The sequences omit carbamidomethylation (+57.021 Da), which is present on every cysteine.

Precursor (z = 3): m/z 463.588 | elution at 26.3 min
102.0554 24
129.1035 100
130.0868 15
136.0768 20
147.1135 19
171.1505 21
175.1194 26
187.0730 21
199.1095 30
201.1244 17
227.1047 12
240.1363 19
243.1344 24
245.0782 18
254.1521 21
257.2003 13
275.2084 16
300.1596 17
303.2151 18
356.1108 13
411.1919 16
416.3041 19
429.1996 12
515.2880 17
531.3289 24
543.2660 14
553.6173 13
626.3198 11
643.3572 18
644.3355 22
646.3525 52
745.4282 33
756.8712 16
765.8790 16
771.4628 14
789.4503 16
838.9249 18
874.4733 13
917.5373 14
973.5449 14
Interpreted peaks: 175.1194 y1 +R | 303.2151 y2 +K | 416.3041 y3 +I | 531.3289 y4 +D | 646.3525 y5 +D | 745.4282 y6 +V | 874.4733 y7 +Q(deam) | 973.5449 y8 +V | 515.2880 b5 | 644.3355 b6 +Q(deam) | 626.3198 b6-H2O | 102.0554 Imm-E
Leading candidate: KGTEVQ(deam)VDDIKR (99%)
Formula: C58H101N17O22 | Backbone bonds with an ion: 8 of 11 | From protein: RuvB-like 2 (RUVBL2, Q9Y230) | Protein positions: 417-428 | Measured neutral mass: 1387.742 Da | Order taken from the database: K1-E4

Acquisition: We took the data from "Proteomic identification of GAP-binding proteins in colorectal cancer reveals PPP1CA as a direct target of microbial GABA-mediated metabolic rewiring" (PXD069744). organism=Homo sapiens. Sample conditions: strain: RKO; material: cell lysate; health: colorectal cancer; treatment: vehicle (DMSO). For digestion, trypsin was used. The mass spectrometer used was Orbitrap Fusion Lumos, with HCD as the fragmentation method.